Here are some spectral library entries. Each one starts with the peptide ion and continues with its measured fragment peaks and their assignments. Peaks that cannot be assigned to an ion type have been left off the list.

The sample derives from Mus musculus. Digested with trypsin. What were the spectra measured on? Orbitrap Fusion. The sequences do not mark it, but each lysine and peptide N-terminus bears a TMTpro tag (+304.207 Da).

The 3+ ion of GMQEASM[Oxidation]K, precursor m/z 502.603
BEGIN PEAKS
- 258.109 68 "int QE"
- 267.683 203 "y2-CH4SO^2"
- 299.682 57 "y2^2"
- 305.215 218 "whole tag"
- 311.199 148 "y3-CH4SO^2"
- 343.199 46 "y3^2"
- 362.237 605 "b1"
- 451.321 603 "y1"
- 465.283 201 "a2"
- 493.278 1000 "b2"
- 534.360 217 "y2-CH4SO"
- 593.342 140 "a3"
- 598.356 72 "y2"
- 621.337 727 "b3"
- 621.391 306 "y3-CH4SO"
- 685.390 143 "y3"
- 692.426 58 "y4-CH4SO"
- 722.385 137 "a4"
- 733.354 53 "b4-NH3"
- 750.380 415 "b4"
- 821.419 60 "b5"
- 890.436 45 "b6-H2O"
END PEAKS
Match confidence: firm, 99%

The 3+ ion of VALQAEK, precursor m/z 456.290
BEGIN PEAKS
- 173.092 46 "int AE-CO"
- 183.077 16 "int AE-H2O"
- 201.088 19 "int AE"
- 226.164 18 "y1^2"
- 242.150 16 "int LQ"
- 281.680 34 "y2-H2O^2"
- 305.215 136 "whole tag"
- 376.289 119 "a1"
- 381.228 16 "y4-H2O^2"
- 404.284 477 "b1"
- 447.326 34 "a2"
- 451.321 250 "y1"
- 475.321 1000 "b2"
- 560.410 58 "a3"
- 562.352 61 "y2-H2O"
- 580.364 126 "y2"
- 588.405 303 "b3"
- 651.401 116 "y3"
- 716.464 55 "b4"
- 762.432 34 "y4-NH3"
END PEAKS
Match confidence: firm, 98%

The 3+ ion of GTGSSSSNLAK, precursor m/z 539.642
BEGIN PEAKS
- 202.083 74 "int SN"
- 305.216 78 "whole tag"
- 451.322 800 "y1"
- 463.285 96 "b2"
- 520.307 338 "b3"
- 522.359 1000 "y2"
- 589.329 142 "b4-H2O"
- 607.339 263 "b4"
- 635.445 187 "y3"
- 666.376 81 "a5"
- 676.361 242 "b5-H2O"
- 694.372 252 "b5"
- 763.395 175 "b6-H2O"
- 781.405 154 "b6"
- 850.425 198 "b7-H2O"
- 868.435 71 "b7"
- 964.467 80 "b8-H2O"
- 982.480 376 "b8"
END PEAKS
Match confidence: firm, 99%

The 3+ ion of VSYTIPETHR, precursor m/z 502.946
BEGIN PEAKS
- 110.071 120 "imm. H"
- 136.076 376 "imm. Y"
- 175.119 402 "y1"
- 396.200 189 "y3-NH3"
- 404.283 310 "b1"
- 413.227 367 "y3"
- 473.308 149 "b2-H2O"
- 491.316 297 "b2"
- 542.268 247 "y4"
- 622.296 132 "y5-NH3"
- 626.386 188 "a3"
- 639.323 1000 "y5"
- 654.381 387 "b3"
- 737.416 473 "b4-H2O"
- 755.428 265 "b4"
END PEAKS
Match confidence: firm, 99%

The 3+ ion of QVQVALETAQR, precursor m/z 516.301
BEGIN PEAKS
- 157.134 61 "int AL-CO"
- 175.119 181 "y1"
- 185.129 42 "int AL"
- 200.140 57 "int VQ-CO"
- 228.135 72 "int VQ"
- 286.152 78 "y2-NH3"
- 305.215 68 "whole tag"
- 374.216 47 "y3"
- 405.279 71 "a1"
- 433.274 1000 "b1"
- 475.264 268 "y4"
- 504.348 56 "a2"
- 532.343 427 "b2"
- 586.296 63 "y5-H2O"
- 604.307 348 "y5"
- 660.402 538 "b3"
- 717.391 340 "y6"
- 759.470 63 "b4"
- 770.419 53 "y7-H2O"
- 788.428 320 "y7"
- 830.507 56 "b5"
- 887.497 200 "y8"
END PEAKS
Match confidence: firm, 99%

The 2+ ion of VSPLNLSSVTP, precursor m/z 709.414
BEGIN PEAKS
- 116.071 212 "y1"
- 199.108 97 "y2-H2O"
- 201.123 123 "int LS"
- 217.119 264 "y2"
- 325.188 249 "int PLN"
- 404.284 294 "b1"
- 473.305 222 "b2-H2O"
- 491.317 646 "b2"
- 673.459 146 "a4"
- 701.453 410 "b4"
- 815.497 1000 "b5"
- 1084.635 224 "b8-H2O"
END PEAKS
Match confidence: firm, 99%